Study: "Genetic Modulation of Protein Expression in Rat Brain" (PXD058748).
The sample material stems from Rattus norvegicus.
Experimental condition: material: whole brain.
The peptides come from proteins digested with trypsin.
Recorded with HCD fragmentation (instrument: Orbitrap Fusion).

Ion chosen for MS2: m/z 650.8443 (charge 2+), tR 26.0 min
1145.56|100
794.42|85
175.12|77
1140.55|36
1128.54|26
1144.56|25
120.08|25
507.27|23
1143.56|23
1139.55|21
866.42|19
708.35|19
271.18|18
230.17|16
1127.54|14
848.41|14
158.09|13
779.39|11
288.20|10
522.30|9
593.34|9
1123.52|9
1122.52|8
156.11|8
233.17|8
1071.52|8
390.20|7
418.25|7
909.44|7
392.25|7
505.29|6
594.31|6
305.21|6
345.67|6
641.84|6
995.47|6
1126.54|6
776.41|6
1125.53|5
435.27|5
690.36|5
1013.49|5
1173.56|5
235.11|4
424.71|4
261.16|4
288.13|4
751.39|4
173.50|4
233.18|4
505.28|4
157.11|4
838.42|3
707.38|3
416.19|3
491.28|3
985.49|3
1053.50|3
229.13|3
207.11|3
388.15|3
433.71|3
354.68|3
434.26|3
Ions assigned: 175.12 y1 +R | 288.20 y2 +L | 435.27 y3 +F | 522.30 y4 +S | 593.34 y5 +A | 707.38 y6 +N | 794.42 y7 +S | 909.44 y8 +D | 392.25 b1 +(tmtpro)-S | 507.27 b2 +D | 594.31 b3 +S | 708.35 b4 +N | 779.39 b5 +A | 866.42 b6 +S | 1013.49 b7 +F | 157.11 y1-H2O | 158.09 y1-NH3 | 271.18 y2-NH3 | 418.25 y3-NH3 | 505.28 y4-NH3 | 690.36 y6-NH3 | 776.41 y7-H2O | 848.41 b6-H2O | 995.47 b7-H2O | 751.39 a5 | 838.42 a6 | 985.49 a7 | 641.84 parent-H2O 2+ | 207.11 internal SF-CO | 233.17 internal FL-CO | 235.11 internal SF | 261.16 internal FL | 388.15 internal DSNA | 120.08 Imm-F | 305.21 whole tag
Proposed sequence: (tmtpro)-SDSNASFLR (99%)
Theoretical neutral mass: 1299.6744 Da
Bonds covered: 8 of 8
Protein match: Ankyrin 2 (Ank2, A0A0G2KAS9)
Location: 44-52
Observed mass: 1299.674 Da